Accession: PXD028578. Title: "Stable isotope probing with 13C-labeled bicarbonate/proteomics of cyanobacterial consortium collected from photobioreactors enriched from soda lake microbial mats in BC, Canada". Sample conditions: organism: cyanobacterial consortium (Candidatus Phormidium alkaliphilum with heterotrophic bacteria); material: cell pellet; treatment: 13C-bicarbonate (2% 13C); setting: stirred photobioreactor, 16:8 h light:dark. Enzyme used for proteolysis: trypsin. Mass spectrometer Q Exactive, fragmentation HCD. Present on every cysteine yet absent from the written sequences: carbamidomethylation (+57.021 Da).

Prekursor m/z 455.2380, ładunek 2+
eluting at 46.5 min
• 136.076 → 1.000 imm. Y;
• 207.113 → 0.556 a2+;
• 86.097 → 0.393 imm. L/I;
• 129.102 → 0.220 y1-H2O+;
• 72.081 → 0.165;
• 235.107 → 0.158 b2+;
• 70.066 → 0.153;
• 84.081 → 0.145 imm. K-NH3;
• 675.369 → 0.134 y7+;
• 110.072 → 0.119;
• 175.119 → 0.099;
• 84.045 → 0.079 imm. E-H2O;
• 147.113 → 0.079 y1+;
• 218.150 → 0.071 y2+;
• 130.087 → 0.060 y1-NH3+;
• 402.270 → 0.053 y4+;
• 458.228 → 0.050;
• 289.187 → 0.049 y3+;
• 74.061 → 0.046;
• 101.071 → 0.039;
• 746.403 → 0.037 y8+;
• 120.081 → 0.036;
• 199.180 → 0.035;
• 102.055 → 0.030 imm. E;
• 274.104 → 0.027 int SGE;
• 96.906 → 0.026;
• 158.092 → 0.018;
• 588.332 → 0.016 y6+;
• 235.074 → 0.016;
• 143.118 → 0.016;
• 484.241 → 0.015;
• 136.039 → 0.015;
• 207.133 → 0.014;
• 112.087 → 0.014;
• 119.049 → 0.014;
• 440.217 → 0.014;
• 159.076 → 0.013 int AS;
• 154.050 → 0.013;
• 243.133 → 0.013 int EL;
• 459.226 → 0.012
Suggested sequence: YASGELAAK (very high, 99%)
Modified residues: none
Formula: C40H64N10O14
Error: +1.2 ppm
Cleavages seen: 7 of 8
Observed mass: 908.461 Da